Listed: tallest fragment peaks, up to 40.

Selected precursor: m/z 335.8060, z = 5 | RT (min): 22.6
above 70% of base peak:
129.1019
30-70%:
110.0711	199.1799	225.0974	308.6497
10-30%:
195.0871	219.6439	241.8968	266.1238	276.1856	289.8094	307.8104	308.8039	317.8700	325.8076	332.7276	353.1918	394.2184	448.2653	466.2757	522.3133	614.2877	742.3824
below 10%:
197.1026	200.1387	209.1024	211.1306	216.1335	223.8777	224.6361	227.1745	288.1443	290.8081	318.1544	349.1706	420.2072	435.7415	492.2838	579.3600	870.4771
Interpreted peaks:
* 110.0711 = H immonium
* 197.1026 = a2
* 224.6361 = b4-H2O^2+
* 225.0974 = b2
* 266.1238 = int GHA
* 349.1706 = y3
* 353.1918 = b3
* 394.2184 = int KGHA
* 420.2072 = y4
* 435.7415 = y8^2+
* 448.2653 = b4-H2O
* 466.2757 = b4
* 492.2838 = y9^2+
* 579.3600 = b5
* 614.2877 = y6
* 742.3824 = y7
* 870.4771 = y8
Interpretation: HSKIIIIKKGHAKDS - 0.99
Precursor mass error: -0.3 ppm; From protein: Insulin-like growth factor-binding protein 3 (IGFBP3, P17936); Position in protein: 169-183; Organism: Homo sapiens; Observed mass: 1673.994 Da

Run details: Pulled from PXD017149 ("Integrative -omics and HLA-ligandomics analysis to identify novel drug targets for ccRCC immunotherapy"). The sample was sourced from Homo sapiens. Conditions of this sample: material: tumor tissue; clinical group: clear cell renal cell carcinoma; extract: HLA class II peptides (Tü39 and L243 immunoprecipitation). Peptides analyzed as is, no protease digest. For these measurements the instrument was LTQ Orbitrap and fragmentation was done by HCD.